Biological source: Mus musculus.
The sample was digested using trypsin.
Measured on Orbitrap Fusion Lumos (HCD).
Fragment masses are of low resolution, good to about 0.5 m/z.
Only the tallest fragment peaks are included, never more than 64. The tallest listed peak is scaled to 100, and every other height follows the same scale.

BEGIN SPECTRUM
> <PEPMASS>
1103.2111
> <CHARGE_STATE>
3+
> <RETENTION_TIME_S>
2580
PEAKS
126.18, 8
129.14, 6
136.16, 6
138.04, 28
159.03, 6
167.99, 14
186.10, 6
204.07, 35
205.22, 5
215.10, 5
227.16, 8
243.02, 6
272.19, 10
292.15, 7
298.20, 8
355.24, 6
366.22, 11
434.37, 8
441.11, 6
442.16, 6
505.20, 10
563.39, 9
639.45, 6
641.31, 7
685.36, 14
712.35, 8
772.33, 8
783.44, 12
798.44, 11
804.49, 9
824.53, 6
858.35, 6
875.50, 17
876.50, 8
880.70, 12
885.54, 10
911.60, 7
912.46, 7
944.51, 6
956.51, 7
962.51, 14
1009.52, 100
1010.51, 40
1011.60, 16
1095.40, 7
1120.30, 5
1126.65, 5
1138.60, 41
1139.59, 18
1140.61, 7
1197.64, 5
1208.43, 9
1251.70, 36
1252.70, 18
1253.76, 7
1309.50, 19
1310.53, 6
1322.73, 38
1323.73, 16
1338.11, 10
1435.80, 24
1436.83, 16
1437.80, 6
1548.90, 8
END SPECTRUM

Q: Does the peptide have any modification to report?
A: No reportable modification.

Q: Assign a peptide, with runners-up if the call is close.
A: EAAYQAGLASPENSEQLIIALEPEAASIYCR 99%

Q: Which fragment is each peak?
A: y(3) = 441.11; y(5) = 641.31; y(6) = 712.35; y(7) = 783.44; y(9) = 1009.52; y(9)²⁺ = 505.20; y(10) = 1138.60; y(11) = 1251.70; y(12) = 1322.73; y(13) = 1435.80; y(14) = 1548.90; y(24)²⁺ = 1309.50; y(25)²⁺ = 1338.11; b(3) = 272.19; b(5) = 563.39; b(8) = 804.49; b(9) = 875.50; b(10) = 962.51; b(17)²⁺ = 880.70; b(10)-H2O = 944.51; imm Y = 136.16; b(9) isotope = 876.50; y(9) isotope = 1010.51; y(10) isotope = 1139.59; y(12) isotope = 1323.73; y(13) isotope = 1436.83

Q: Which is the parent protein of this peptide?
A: Heat shock 70 kDa protein 12A (Hspa12a, Q8K0U4), residues 217 to 247.

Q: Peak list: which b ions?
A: b3, b5, b8, b9, b10 and b17.

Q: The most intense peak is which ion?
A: The m/z 1009.52 peak is y(9), meaning the last 9 residues (PEAASIYCR), charge 1+.